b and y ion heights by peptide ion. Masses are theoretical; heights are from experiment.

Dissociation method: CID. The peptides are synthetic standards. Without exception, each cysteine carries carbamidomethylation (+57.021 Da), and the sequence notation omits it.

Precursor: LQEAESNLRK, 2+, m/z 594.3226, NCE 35
242.15  350 b2
303.21  60 y2
371.19  180 b3
409.23  30 y7^2
416.30  40 y3
442.23  80 b4
473.75  280 y8^2
521.27  80 b9^2
530.34  240 y4
537.78  250 y9^2
571.27  140 b5
617.37  410 y5
658.30  10 b6
746.42  320 y6
817.45  560 y7
885.43  30 b8
946.50  1000 y8
1041.53  130 b9

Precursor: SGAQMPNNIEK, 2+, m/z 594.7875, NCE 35
216.10  40 b3
276.16  90 y2
344.16  100 b4
357.69  40 y6^2
389.24  40 y3
423.21  10 y7^2
475.20  330 b5
487.24  90 y8^2
503.28  20 y4
522.76  80 y9^2
551.27  30 y10^2
572.25  80 b6
617.33  20 y5
686.29  20 b7
714.38  1000 y6
800.34  30 b8
845.42  360 y7
913.42  70 b9
973.48  40 y8
1042.46  90 b10

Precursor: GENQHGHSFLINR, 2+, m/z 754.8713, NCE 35
289.16  90 y2
301.11  20 b3
375.22  20 y6^2
380.66  10 b7^2
402.25  120 y3
424.18  10 b8^2
429.17  40 b4
443.75  20 y7^2
497.71  20 b9^2
515.33  160 y4
540.79  300 y9^2
554.25  30 b10^2
566.23  270 b5
604.82  30 y10^2
610.79  30 b11^2
623.25  190 b6
662.40  690 y5
667.82  60 b12^2
726.36  310 y12^2
749.43  270 y6
760.31  60 b7
847.34  80 b8
886.49  400 y7
943.51  1000 y8
994.41  90 b9
1080.57  370 y9
1107.50  160 b10
1208.63  10 y10
1220.58  160 b11
1334.62  90 b12